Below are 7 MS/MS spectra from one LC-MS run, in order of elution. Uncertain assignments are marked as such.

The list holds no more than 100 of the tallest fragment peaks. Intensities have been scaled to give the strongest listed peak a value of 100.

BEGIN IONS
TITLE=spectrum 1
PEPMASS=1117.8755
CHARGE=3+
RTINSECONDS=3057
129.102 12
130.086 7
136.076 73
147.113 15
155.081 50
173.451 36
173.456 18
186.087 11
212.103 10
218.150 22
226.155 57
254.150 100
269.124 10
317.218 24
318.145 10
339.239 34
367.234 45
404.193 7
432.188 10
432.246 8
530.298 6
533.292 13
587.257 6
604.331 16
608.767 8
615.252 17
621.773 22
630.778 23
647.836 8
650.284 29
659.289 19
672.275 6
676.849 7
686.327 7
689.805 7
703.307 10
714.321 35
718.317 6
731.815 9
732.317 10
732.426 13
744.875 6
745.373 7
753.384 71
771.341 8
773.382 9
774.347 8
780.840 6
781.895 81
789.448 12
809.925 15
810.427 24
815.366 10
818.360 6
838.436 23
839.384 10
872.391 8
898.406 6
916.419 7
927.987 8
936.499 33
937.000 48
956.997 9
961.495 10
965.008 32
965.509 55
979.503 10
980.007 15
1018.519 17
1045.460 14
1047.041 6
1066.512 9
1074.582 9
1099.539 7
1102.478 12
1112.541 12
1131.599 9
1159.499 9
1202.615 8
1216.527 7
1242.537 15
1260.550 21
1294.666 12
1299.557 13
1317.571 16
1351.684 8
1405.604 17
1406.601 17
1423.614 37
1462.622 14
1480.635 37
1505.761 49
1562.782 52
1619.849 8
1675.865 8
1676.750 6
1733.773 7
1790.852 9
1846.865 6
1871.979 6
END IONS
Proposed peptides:
  ANYEHVTTENTYPGVLPNGYLNDK(+57.02)ATDVAK (0.60)
  ANYEHVTTENTYPGVLPNGYLND(+57.02)KATDVAK (0.10)
The fragments leave the site open.
Marked peaks for the leading candidate: 129.10 -> y1-18, 130.09 -> y1-17, 136.08 -> imm(Y), 147.11 -> y1, 155.08 -> internal PG, 186.09 -> b2, 212.10 -> internal PN, 218.15 -> y2, 254.15 -> internal PGV, 269.12 -> internal PNG, 317.22 -> y3, 318.15 -> internal YPG, 367.23 -> internal PGVL, 432.19 -> internal PNGY, 432.25 -> y4, 533.29 -> y5, 587.26 -> a5, 604.33 -> y6, 615.25 -> b5, 621.77 -> b11-18(2+), 630.78 -> b11(2+), 647.84 -> y11(2+), 686.33 -> a6, 703.31 -> b12-18(2+), 714.32 -> b6, 773.38 -> y14-17(2+), 780.84 -> b14-17(2+), 781.90 -> y14(2+), 789.45 -> y7, 815.37 -> b7, 838.44 -> y15(2+), 898.41 -> b8-18, 916.42 -> b8, 965.01 -> y18(2+), 965.51 -> y18(2+) 13C, 1018.52 -> y9, 1045.46 -> b9, 1131.60 -> y10, 1159.50 -> b10, 1242.54 -> b11-18, 1260.55 -> b11, 1294.67 -> y11, 1351.68 -> y12, 1405.60 -> b12-18, 1406.60 -> b12-18 13C, 1423.61 -> b12, 1562.78 -> y14, 1675.87 -> y15, 1676.75 -> b15

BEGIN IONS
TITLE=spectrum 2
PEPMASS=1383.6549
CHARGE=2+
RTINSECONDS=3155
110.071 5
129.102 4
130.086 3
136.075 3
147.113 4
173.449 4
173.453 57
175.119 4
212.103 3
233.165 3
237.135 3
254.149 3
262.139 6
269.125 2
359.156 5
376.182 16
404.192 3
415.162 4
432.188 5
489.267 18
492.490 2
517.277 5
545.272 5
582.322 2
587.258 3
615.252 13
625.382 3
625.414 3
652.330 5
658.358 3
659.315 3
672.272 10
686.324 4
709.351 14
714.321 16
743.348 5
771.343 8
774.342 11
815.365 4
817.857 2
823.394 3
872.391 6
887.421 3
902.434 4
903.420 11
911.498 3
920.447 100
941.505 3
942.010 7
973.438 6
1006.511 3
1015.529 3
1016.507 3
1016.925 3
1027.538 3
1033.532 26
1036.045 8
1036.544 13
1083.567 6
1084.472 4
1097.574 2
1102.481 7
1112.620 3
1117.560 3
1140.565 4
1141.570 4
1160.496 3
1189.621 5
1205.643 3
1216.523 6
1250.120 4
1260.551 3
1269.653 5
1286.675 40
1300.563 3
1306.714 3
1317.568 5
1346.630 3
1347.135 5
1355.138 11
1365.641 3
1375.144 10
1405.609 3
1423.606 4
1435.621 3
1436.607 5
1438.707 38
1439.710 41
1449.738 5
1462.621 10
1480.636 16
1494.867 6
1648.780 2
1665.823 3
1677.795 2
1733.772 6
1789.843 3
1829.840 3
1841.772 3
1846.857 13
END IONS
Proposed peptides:
  ANYEH(+57.02)VTTENTYPGVLPNGYLNDK (0.65)
Marked peaks: 110.07 -> imm(H), 129.10 -> y1-18, 130.09 -> y1-17, 136.08 -> imm(Y), 147.11 -> y1, 212.10 -> internal PN, 254.15 -> internal PGV, 262.14 -> y2, 269.13 -> internal PNG, 359.16 -> y3-17, 376.18 -> y3, 432.19 -> internal PNGY, 489.27 -> y4, 545.27 -> internal PNGYL, 652.33 -> y5, 659.32 -> internal PNGYLN, 672.27 -> b5, 709.35 -> y6, 743.35 -> a6, 771.34 -> b6, 817.86 -> b14(2+), 823.39 -> y7, 872.39 -> b7, 902.43 -> y8-18, 903.42 -> y8-17, 920.45 -> y8, 973.44 -> b8, 1015.53 -> y9-18, 1016.51 -> y9-17, 1033.53 -> y9, 1084.47 -> b9-18, 1102.48 -> b9, 1189.62 -> y11, 1216.52 -> b10, 1269.65 -> y12-17, 1286.68 -> y12, 1317.57 -> b11, 1375.14 -> prec-17(2+), 1449.74 -> y13, 1462.62 -> b12-18, 1480.64 -> b12, 1733.77 -> b15, 1829.84 -> b16-17, 1846.86 -> b16

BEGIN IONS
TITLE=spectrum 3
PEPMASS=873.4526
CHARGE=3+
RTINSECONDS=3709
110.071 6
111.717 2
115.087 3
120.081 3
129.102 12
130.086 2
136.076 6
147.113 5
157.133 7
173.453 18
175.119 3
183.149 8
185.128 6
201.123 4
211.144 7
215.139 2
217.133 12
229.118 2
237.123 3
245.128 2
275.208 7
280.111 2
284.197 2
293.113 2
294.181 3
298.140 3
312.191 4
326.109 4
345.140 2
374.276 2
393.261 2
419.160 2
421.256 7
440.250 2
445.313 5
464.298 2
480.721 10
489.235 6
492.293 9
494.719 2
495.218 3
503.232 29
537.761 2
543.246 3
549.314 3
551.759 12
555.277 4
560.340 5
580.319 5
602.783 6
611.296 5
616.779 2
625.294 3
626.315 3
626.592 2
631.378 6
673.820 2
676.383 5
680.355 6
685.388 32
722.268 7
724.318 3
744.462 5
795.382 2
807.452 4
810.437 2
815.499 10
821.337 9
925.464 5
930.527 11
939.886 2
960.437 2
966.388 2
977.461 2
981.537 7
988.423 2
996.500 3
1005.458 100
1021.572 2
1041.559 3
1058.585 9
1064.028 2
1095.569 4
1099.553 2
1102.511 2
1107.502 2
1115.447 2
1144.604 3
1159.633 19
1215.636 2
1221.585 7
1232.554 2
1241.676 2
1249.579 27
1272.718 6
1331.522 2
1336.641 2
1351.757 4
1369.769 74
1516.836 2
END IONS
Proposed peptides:
  AIVHAGMGNGN(-17.03)PFPLTQDALADAVKK (0.35)
  AIVHAGMGN(-17.03)GNPFPLTQDALADAVKK (0.35)
The fragments leave the site open.
Marked peaks for the leading candidate: 110.07 -> imm(H), 120.08 -> imm(F), 129.10 -> y1-18, 130.09 -> y1-17, 147.11 -> y1, 157.13 -> a2, 183.15 -> internal PL-28, 185.13 -> b2, 211.14 -> internal PL, 215.14 -> internal LT, 217.13 -> internal PF-28, 245.13 -> internal PF, 275.21 -> y2, 284.20 -> b3, 294.18 -> internal PLT-18, 312.19 -> internal PLT, 326.11 -> internal GNGN(-17.03), 345.14 -> internal TQD, 374.28 -> y3, 393.26 -> a4, 421.26 -> b4, 440.25 -> internal PLTQ, 445.31 -> y4, 464.30 -> a5, 492.29 -> b5, 494.72 -> b11-17(2+), 503.23 -> b11(2+), 543.25 -> b12-17(2+), 549.31 -> b6, 551.76 -> b12(2+), 555.28 -> internal PLTQD, 560.34 -> y5, 580.32 -> y11(2+), 616.78 -> b13-17(2+), 625.29 -> b13(2+), 626.32 -> internal PLTQDA, 631.38 -> y6, 673.82 -> b14(2+), 676.38 -> y13-18(2+), 680.36 -> b7, 685.39 -> y13(2+), 744.46 -> y7, 807.45 -> y15(2+), 815.50 -> y8, 930.53 -> y9, 977.46 -> a11, 988.42 -> b11-17, 1005.46 -> b11, 1041.56 -> y10-17, 1058.59 -> y10, 1064.03 -> y21(2+), 1099.55 -> y22(2+), 1102.51 -> b12, 1159.63 -> y11, 1221.59 -> a13, 1232.55 -> b13-17, 1249.58 -> b13, 1272.72 -> y12, 1351.76 -> y13-18, 1369.77 -> y13, 1516.84 -> y14

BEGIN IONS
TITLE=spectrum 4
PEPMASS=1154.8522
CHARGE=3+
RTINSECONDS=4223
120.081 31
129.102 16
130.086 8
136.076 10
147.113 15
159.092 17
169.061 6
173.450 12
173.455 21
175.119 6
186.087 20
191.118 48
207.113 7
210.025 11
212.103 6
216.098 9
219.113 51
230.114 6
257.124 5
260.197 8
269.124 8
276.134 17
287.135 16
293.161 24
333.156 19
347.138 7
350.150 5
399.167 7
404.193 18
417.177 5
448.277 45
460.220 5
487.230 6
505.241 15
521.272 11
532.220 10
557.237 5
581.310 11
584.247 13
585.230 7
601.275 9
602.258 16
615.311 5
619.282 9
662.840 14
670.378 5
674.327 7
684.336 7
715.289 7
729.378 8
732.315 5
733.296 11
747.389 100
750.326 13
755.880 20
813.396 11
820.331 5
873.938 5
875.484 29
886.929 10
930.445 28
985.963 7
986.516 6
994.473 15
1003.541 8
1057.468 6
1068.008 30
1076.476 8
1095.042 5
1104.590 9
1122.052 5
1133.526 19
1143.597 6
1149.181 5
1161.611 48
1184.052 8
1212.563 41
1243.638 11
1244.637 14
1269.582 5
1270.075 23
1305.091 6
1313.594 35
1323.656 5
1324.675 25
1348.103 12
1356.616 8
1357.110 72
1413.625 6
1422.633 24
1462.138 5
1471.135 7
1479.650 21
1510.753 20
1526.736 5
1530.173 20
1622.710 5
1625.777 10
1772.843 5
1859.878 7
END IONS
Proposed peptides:
  AFGQTNMSSN(+0.98)GTMFQSFDWYGTQKPSDSTIK (0.98)
Bond coverage: 26 of 30
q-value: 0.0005
Marked peaks: 120.08 -> imm(F), 129.10 -> y1-18, 130.09 -> y1-17, 136.08 -> imm(Y), 147.11 -> y1, 159.09 -> imm(W), 186.09 -> internal GQ, 191.12 -> a2, 212.10 -> internal QT-18, 216.10 -> internal TN, 219.11 -> b2, 230.11 -> internal QT, 260.20 -> y2, 269.12 -> internal GQT-18, 276.13 -> b3, 287.14 -> internal GQT, 333.16 -> internal FGQ, 347.14 -> internal TNM, 350.15 -> internal WY, 404.19 -> b4, 448.28 -> y4, 487.23 -> b5-18, 505.24 -> b5, 581.31 -> y11(2+), 601.28 -> b6-18, 602.26 -> b6-17, 619.28 -> b6, 662.84 -> y12(2+), 729.38 -> y7-18, 732.32 -> b7-18, 733.30 -> b7-17, 747.39 -> y7, 750.33 -> b7, 755.88 -> y13(2+), 813.40 -> y14(2+), 820.33 -> b8-17, 875.48 -> y8, 886.93 -> y15(2+), 930.45 -> y16(2+), 985.96 -> y17-17(2+), 986.52 -> y9-17, 994.47 -> y17(2+), 1003.54 -> y9, 1068.01 -> y18(2+), 1104.59 -> y10, 1133.53 -> y19(2+), 1143.60 -> y11-18, 1149.18 -> prec-17(3+), 1161.61 -> y11, 1184.05 -> y20(2+), 1212.56 -> y21(2+), 1270.08 -> y22(2+), 1313.59 -> y23(2+), 1324.68 -> y12, 1348.10 -> y24-18(2+), 1357.11 -> y24(2+), 1413.63 -> y25-18(2+), 1422.63 -> y25(2+), 1471.14 -> y26-17(2+), 1479.65 -> y26(2+), 1510.75 -> y13, 1530.17 -> y27(2+), 1622.71 -> y29(2+), 1625.78 -> y14, 1772.84 -> y15, 1859.88 -> y16

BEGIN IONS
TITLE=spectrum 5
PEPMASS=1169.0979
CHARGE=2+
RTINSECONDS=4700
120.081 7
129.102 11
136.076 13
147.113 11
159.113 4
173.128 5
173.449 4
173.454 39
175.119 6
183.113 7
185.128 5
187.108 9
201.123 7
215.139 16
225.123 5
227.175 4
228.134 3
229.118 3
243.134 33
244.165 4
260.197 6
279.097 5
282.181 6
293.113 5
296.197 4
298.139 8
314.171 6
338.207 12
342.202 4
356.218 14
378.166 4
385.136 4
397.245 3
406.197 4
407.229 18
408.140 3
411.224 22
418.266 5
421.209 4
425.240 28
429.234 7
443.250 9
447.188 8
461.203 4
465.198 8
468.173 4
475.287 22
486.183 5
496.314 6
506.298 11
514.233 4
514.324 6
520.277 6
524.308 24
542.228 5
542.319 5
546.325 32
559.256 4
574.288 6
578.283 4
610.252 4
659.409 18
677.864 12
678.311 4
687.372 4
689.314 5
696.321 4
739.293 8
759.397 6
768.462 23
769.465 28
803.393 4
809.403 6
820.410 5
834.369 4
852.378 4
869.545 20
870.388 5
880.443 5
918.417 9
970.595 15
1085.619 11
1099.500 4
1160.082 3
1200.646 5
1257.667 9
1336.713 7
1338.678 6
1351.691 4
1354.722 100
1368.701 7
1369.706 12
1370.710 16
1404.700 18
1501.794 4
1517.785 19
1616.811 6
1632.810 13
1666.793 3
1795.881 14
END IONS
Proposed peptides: not identified

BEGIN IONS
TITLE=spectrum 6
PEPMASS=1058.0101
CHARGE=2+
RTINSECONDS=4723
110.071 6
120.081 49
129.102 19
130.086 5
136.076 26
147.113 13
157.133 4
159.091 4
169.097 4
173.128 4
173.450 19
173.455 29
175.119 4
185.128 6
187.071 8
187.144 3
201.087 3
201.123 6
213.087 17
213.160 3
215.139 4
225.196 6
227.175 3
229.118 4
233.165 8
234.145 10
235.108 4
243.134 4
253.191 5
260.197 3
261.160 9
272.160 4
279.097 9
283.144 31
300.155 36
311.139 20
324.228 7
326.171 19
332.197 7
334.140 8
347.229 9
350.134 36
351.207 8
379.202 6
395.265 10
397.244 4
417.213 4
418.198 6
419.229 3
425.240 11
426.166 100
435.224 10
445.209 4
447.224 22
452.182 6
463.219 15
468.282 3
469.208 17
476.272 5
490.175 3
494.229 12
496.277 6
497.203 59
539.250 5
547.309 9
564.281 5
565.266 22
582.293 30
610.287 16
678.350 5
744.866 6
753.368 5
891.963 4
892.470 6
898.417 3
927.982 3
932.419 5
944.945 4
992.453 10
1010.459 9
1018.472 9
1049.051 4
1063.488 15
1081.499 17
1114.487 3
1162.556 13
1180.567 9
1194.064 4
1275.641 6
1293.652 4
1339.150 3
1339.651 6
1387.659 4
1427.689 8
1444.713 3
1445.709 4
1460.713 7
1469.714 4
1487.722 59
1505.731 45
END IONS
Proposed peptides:
  FYDALPDIVAH(+15.99)YM(+15.99)AEISK (0.75)
Marked peaks: 110.07 -> imm(H), 120.08 -> imm(F), 129.10 -> y1-18, 130.09 -> y1-17, 136.08 -> imm(Y), 147.11 -> y1, 157.13 -> internal AL-28, 173.13 -> internal IS-28, 185.13 -> internal AL, 187.07 -> internal DA, 201.09 -> internal AE, 201.12 -> internal IS, 213.09 -> internal PD, 213.16 -> internal IV, 215.14 -> internal EI-28, 229.12 -> internal DI, 234.15 -> y2, 243.13 -> internal EI, 279.10 -> internal YD, 283.14 -> a2, 300.16 -> internal DAL, 311.14 -> b2, 326.17 -> internal LPD, 347.23 -> y3, 350.13 -> internal YDA, 425.24 -> internal PDIV, 426.17 -> b3, 463.22 -> internal YDAL, 469.21 -> a4, 476.27 -> y4, 496.28 -> internal PDIVA, 497.20 -> b4, 547.31 -> y5, 582.29 -> a5, 610.29 -> b5, 753.37 -> y13(2+), 992.45 -> y8-18, 1010.46 -> y8, 1063.49 -> y9-18, 1081.50 -> y9, 1162.56 -> y10-18, 1180.57 -> y10, 1275.64 -> y11-18, 1293.65 -> y11, 1487.72 -> y13-18, 1505.73 -> y13

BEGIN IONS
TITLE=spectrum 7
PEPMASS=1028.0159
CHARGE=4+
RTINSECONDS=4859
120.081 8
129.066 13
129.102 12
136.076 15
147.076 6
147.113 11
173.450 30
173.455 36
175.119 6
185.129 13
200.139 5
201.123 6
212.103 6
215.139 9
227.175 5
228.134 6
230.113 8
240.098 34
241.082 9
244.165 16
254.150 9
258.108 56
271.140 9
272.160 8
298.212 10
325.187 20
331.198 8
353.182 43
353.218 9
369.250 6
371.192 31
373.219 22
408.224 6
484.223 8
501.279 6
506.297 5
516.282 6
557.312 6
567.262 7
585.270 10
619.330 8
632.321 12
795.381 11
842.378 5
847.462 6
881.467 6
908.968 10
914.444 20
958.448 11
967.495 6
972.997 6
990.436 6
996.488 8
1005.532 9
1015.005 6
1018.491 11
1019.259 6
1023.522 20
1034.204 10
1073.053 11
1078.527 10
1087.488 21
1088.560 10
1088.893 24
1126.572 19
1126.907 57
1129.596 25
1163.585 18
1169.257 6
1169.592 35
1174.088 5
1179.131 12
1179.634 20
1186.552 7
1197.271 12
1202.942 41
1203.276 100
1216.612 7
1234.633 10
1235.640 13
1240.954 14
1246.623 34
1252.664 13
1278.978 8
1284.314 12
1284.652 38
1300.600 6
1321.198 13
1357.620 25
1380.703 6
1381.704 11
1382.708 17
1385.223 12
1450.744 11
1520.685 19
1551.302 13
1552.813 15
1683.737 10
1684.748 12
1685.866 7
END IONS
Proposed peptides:
  EQIMTQNYSLMQHFVLVTQGMRPPVGEVYVATESPK as its M+1 isotope (0.98)
Bond coverage: 20 of 35
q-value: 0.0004
Marked peaks: 120.08 -> imm(F), 129.10 -> y1-18, 136.08 -> imm(Y), 147.11 -> y1, 230.11 -> a2, 240.10 -> b2-18, 241.08 -> b2-17, 244.17 -> y2, 254.15 -> internal PVG, 258.11 -> b2, 272.16 -> internal VAT, 331.20 -> y3, 353.18 -> b3-18, 371.19 -> b3, 484.22 -> b4-18, 585.27 -> b5-18, 632.32 -> y6, 908.97 -> y17(2+), 967.50 -> y26(3+), 973.00 -> y18(2+), 990.44 -> b8-18, 1015.01 -> y19-17(2+), 1023.52 -> y19(2+), 1034.20 -> y28(3+), 1073.05 -> y20(2+), 1088.56 -> y29(3+), 1088.89 -> y29(3+) 13C, 1129.60 -> y21(2+), 1169.26 -> y31(3+), 1169.59 -> y31(3+) 13C, 1179.13 -> y22(2+), 1179.63 -> y22(2+) 13C, 1202.94 -> y32(3+), 1203.28 -> y32(3+) 13C, 1246.62 -> y33(3+), 1252.66 -> y23(2+), 1284.31 -> y34(3+), 1284.65 -> y34(3+) 13C, 1321.20 -> y24(2+), 1385.22 -> y25(2+), 1450.74 -> y26(2+)

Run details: The study's record names Sulfurospirillum multivorans and Sulfurospirillum cavolei NBRC 109482. Recorded for this sample: material: cells; extract: crude extract, short SDS gel cleanup. The digestion used trypsin. Precursors were fragmented using HCD; instrument: Orbitrap Fusion.